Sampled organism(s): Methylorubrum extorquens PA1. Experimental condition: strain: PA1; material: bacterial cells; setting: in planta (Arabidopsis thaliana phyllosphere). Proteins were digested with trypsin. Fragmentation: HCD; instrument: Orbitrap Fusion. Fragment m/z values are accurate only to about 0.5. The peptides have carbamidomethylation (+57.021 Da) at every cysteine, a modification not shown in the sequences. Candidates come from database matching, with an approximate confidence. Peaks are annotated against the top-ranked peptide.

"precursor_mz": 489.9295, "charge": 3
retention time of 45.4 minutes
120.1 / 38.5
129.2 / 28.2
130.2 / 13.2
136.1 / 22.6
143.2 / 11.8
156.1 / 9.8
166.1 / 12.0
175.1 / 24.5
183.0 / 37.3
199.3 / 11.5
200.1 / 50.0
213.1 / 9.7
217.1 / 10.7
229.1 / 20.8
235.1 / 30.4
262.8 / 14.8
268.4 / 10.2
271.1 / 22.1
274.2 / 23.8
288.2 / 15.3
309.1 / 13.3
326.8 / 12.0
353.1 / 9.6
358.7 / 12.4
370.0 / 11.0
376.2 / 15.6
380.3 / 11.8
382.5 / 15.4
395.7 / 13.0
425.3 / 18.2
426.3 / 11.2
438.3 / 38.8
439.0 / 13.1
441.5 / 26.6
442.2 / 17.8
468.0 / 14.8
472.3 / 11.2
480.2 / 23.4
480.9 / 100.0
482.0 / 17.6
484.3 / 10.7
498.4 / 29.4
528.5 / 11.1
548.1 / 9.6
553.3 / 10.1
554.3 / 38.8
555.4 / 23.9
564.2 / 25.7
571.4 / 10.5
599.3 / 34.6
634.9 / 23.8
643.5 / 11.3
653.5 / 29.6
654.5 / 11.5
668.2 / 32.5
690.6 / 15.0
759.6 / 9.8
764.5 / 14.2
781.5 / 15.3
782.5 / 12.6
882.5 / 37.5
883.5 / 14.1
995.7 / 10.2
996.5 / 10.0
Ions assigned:
175.1 y1
288.2 y2
425.3 y3
213.1 y3^2
554.3 y4
653.5 y5
781.5 y6
882.5 y7
442.2 y7^2
498.4 y8^2
599.3 y10^2
634.9 y11^2
200.1 b2
271.1 b3
764.5 y6-NH3
183.0 b2-NH3
654.5 y5 M+1
883.5 y7 M+1
Assignment: AQAAMLTQVEHIR
Confidence: 99%
Mass error: +0.2 ppm
Bond coverage: 10 of 12
Observed mass: 1466.767 Da
Order not fixed by the main ion series: A1-Q2, A4-M5